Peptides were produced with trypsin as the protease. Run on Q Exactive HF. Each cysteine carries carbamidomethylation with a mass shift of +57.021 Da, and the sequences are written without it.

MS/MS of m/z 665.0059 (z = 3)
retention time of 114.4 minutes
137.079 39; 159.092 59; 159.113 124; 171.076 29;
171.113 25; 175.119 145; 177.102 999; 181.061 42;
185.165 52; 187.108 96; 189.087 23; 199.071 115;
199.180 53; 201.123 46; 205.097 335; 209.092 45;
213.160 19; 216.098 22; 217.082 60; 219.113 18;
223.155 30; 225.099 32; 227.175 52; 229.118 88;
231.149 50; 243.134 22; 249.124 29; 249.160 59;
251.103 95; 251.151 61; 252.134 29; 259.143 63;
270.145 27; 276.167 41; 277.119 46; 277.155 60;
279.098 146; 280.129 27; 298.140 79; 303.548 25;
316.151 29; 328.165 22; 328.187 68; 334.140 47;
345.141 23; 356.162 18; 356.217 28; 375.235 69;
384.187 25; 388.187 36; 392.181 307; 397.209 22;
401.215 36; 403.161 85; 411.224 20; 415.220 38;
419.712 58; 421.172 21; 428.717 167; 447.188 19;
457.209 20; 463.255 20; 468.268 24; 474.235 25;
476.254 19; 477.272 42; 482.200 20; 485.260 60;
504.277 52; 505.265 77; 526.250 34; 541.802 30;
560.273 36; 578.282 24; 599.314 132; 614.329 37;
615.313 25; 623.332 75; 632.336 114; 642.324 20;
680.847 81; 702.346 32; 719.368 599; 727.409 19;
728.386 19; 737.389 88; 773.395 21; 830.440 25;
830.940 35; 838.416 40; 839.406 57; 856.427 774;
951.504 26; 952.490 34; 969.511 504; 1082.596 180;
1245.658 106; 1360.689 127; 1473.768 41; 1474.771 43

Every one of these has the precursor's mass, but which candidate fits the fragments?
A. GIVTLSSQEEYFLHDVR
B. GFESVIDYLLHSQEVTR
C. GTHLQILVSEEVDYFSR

(B)

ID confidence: very strong, 99%
What each peak is: [(159.113, "int SV-CO"), (175.119, "y1"), (177.102, "a2"), (185.165, "int VI-CO"), (187.108, "int SV"), (189.087, "int ES-CO"), (199.071, "int ES-H2O"), (199.180, "int LL-CO"), (201.123, "int VT"), (205.097, "b2"), (213.160, "int VI"), (216.098, "int SQ"), (217.082, "int ES"), (223.155, "int LH-CO"), (225.099, "int HS"), (227.175, "int LL"), (229.118, "int ID"), (249.124, "int FE-CO"), (249.160, "int YL-CO"), (251.103, "int DY-CO"), (251.151, "int LH"), (259.143, "y2-NH3"), (276.167, "y2"), (277.119, "int FE"), (277.155, "int YL"), (279.098, "int DY"), (298.140, "int ESV-H2O"), (316.151, "int ESV"), (328.187, "int VID"), (334.140, "b3"), (345.141, "int SQE"), (375.235, "y3"), (392.181, "int IDY"), (403.161, "b4-H2O"), (415.220, "int SVID"), (419.712, "y7-H2O 2+"), (421.172, "b4"), (428.717, "y7 2+"), (476.254, "y8-H2O 2+"), (482.200, "int HSQE"), (485.260, "y8 2+"), (504.277, "y4"), (505.265, "int IDYL"), (541.802, "y9 2+"), (614.329, "y5-H2O"), (615.313, "b6-H2O"), (623.332, "y10 2+"), (632.336, "y5"), (680.847, "y11 2+"), (702.346, "y6-NH3"), (719.368, "y6"), (728.386, "y12-H2O 2+"), (737.389, "y12 2+"), (830.440, "y14 2+"), (830.940, "y14 2+ 13C"), (838.416, "y7-H2O"), (839.406, "y7-NH3"), (856.427, "y7"), (951.504, "y8-H2O"), (952.490, "y8-NH3"), (969.511, "y8"), (1082.596, "y9"), (1245.658, "y10"), (1360.689, "y11"), (1473.768, "y12"), (1474.771, "y12 13C")]